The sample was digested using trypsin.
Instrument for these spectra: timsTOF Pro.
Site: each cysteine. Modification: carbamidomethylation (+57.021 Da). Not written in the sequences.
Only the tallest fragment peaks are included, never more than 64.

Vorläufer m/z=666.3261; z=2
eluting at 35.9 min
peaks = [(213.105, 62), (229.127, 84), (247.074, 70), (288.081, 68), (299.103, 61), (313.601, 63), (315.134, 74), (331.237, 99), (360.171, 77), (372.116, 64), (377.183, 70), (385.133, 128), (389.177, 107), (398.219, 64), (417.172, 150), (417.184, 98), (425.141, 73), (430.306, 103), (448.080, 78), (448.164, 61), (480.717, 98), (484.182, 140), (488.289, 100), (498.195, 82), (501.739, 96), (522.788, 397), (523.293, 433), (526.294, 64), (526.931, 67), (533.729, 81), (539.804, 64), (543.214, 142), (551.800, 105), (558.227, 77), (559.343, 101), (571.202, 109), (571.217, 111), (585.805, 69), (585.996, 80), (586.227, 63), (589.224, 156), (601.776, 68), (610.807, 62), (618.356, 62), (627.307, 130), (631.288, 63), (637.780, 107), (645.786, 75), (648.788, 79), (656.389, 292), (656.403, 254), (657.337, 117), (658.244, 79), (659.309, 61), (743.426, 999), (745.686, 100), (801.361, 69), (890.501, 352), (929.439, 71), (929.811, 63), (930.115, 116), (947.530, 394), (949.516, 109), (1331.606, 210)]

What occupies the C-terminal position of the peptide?
Lysine, K.

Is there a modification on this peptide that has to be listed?
Negative.

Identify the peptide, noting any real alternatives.
DDGPGFSPEVLAK [firm, 99%]

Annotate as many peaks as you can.
743.426 y7 | 523.293 y10²⁺ iso1 | 522.788 y10²⁺ | 947.530 y9 | 890.501 y8 | 656.403 y6 | 589.224 b6 | 385.133 b4 | 571.217 b6-H2O | 430.306 y4 | 559.343 y5 | 331.237 y3 | 658.244 b7-H2O | 288.081 b3

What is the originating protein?
histidine kinase (CCNA_00248, A0A0H3C350), residues 385 to 397.

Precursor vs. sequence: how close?
The m/z calculates to 666.3275, so the error is -2.1 ppm.